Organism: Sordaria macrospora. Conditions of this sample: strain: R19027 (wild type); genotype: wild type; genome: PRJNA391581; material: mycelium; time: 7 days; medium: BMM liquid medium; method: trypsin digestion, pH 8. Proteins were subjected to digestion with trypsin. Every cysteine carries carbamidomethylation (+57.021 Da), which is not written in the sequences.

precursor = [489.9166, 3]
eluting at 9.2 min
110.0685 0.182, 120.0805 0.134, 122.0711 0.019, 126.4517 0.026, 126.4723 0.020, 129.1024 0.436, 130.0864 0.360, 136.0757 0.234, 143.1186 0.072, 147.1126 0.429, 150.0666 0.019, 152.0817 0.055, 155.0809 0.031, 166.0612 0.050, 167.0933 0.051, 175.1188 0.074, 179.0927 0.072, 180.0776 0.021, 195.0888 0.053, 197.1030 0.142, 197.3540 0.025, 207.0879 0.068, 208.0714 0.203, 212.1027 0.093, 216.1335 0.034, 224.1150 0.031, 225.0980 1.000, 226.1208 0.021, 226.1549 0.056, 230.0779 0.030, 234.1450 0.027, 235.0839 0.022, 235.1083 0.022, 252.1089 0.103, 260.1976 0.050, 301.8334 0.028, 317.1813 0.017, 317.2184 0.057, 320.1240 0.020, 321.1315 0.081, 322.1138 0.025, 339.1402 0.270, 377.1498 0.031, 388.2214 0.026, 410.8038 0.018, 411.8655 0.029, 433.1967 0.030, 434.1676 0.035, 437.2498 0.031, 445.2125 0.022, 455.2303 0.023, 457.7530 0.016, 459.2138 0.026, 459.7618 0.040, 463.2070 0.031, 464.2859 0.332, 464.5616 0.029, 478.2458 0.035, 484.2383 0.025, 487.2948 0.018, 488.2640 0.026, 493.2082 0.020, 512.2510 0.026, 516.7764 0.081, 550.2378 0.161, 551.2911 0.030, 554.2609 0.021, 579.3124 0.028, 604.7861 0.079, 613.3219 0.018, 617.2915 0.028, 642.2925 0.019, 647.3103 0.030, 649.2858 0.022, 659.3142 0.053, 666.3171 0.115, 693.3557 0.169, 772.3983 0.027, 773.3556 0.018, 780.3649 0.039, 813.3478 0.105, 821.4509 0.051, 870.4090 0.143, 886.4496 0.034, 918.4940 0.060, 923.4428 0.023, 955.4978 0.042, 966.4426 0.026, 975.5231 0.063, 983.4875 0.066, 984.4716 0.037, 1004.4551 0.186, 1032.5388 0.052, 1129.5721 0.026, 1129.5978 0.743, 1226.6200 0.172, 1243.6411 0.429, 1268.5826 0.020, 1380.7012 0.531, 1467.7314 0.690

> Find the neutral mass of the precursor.
It is 1466.728 Da, since (m/z − 1.00728) × 3 gives that value.

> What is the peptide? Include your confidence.
SHNPGGPKNDFGIK
Match confidence: very strong, 99%

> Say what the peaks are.
m/z 120.0805: imm F
m/z 129.1024: y1-H2O
m/z 130.0864: y1-NH3
m/z 147.1126: y1
m/z 155.0809: PG internal
m/z 197.1030: a2
m/z 207.0879: b2-H2O
m/z 212.1027: NP internal
m/z 224.1150: HN-CO internal
m/z 225.0980: b2
m/z 226.1549: PK internal
m/z 230.0779: ND internal
m/z 252.1089: HN internal
m/z 260.1976: y2
m/z 317.2184: y3
m/z 320.1240: DFG internal
m/z 321.1315: b3-H2O
m/z 322.1138: b3-NH3
m/z 339.1402: b3
m/z 434.1676: NDFG internal
m/z 437.2498: PGGPK internal
m/z 445.2125: b9²⁺
m/z 464.2859: y4
m/z 484.2383: precursor-NH3³⁺
m/z 488.2640: y9²⁺
m/z 516.7764: y10²⁺
m/z 550.2378: b6
m/z 551.2911: PGGPKN internal
m/z 579.3124: y5
m/z 613.3219: y12-H2O²⁺
m/z 659.3142: PKNDFG internal
m/z 693.3557: y6
m/z 821.4509: y7
m/z 975.5231: y9
m/z 1004.4551: b10
m/z 1032.5388: y10
m/z 1129.5978: y11
m/z 1226.6200: y12-NH3
m/z 1243.6411: y12
m/z 1380.7012: y13
m/z 1467.7314: precursor

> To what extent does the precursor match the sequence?
The calculated m/z comes out at 489.9162, for an error of +0.9 ppm.

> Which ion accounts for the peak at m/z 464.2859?
Identity of m/z 464.2859: y4 - the last 4 residues (FGIK), charge 1+.

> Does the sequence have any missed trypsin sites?
Cleavage did not occur after K8; the total is 1.